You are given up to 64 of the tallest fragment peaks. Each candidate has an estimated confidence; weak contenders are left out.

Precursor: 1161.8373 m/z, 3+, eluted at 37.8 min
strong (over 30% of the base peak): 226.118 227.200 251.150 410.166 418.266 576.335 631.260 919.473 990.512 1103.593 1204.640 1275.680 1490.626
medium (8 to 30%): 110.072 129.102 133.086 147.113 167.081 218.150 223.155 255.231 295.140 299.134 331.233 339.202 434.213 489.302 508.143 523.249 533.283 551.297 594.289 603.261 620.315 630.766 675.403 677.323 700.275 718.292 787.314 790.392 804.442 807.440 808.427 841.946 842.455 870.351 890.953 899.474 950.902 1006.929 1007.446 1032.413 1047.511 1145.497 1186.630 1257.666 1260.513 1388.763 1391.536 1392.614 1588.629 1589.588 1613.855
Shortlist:
- HLS[Phospho]NVSSTGS[Phospho]IDMVDS[Phospho]PQLATLADEVSASLAK: doubtful, 35%
- HLS[Phospho]NVSS[Phospho]TGSIDMVDS[Phospho]PQLATLADEVSASLAK: doubtful, 30%
- HLS[Phospho]NVSST[Phospho]GSIDMVDS[Phospho]PQLATLADEVSASLAK: doubtful, 25%
These differ only in where the modification sits.
Protein's organism: Homo sapiens; Observed mass: 3482.490 Da
Annotation for the first candidate: 110.072 imm H, 129.102 y1-H2O, 147.113 y1, 218.150 y2, 223.155 a2, 226.118 int. PQ, 251.150 b2, 331.233 y3, 339.202 int. PQL, 418.266 y4, 434.213 b4-H3PO4, 489.302 y5, 508.143 int. DS[Phospho]PQ, 533.283 b5-H3PO4, 576.335 y6, 603.261 a5, 620.315 b6-H3PO4, 630.766 b12-H3PO4²⁺, 631.260 b5, 675.403 y7, 700.275 b6-H2O, 718.292 b6, 787.314 b7-H2O, 804.442 y8, 807.440 y16²⁺, 841.946 y17-H3PO4²⁺, 919.473 y9, 990.512 y10, 1032.413 b10-H3PO4, 1103.593 y11, 1145.497 b11-H3PO4, 1186.630 y12-H2O, 1204.640 y12, 1257.666 y13-H2O, 1275.680 y13, 1388.763 y14, 1490.626 b14-H3PO4

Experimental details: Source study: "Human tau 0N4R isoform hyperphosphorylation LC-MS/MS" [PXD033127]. The material is from Homo sapiens. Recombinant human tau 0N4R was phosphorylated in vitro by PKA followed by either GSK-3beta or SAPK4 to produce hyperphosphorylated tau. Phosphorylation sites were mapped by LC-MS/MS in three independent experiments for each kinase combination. Sample details: material: recombinant tau 0N4R protein; genotype: wild type tau; treatment: PKA then SAPK4 phosphorylation. Proteolysis was carried out with trypsin. Recorded on Q Exactive.